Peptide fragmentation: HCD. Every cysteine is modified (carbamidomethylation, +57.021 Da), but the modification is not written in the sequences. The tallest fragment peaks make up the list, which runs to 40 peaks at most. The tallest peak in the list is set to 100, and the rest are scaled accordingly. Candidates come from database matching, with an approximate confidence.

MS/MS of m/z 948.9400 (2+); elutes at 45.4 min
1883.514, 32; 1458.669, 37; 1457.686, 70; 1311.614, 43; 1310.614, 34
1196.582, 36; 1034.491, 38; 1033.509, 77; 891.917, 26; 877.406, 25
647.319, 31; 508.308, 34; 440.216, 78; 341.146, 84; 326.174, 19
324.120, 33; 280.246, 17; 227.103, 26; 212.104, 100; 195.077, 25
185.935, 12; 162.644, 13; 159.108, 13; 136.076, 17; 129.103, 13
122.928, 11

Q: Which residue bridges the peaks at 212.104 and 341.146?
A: The residue matching the gap of 129.042 is glutamate (E), residue mass 129.043.

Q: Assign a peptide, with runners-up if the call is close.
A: NPEVFNYGVETHEAYK
Confidence: high, 99%
Other candidates: nothing close

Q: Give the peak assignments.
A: {"y(5)": 647.319, "y(7) +ET": 877.406, "y(9) +GV": 1033.509, "y(10) +Y": 1196.582, "y(11) +N": 1310.614, "y(12) +F": 1457.686, "y(15)++ +PEV": 891.917, "b(2) +NP": 212.104, "b(3) +E": 341.146, "b(4) +V": 440.216, "y(1)-H2O": 129.103, "b(2)-NH3": 195.077, "b(3)-NH3": 324.120, "internal-PE": 227.103, "internal-PEV": 326.174, "immonium Y": 136.076, "y(11) isotope": 1311.614}

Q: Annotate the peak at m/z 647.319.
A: Identity of m/z 647.319: y(5) - the last 5 residues (HEAYK), charge 1+.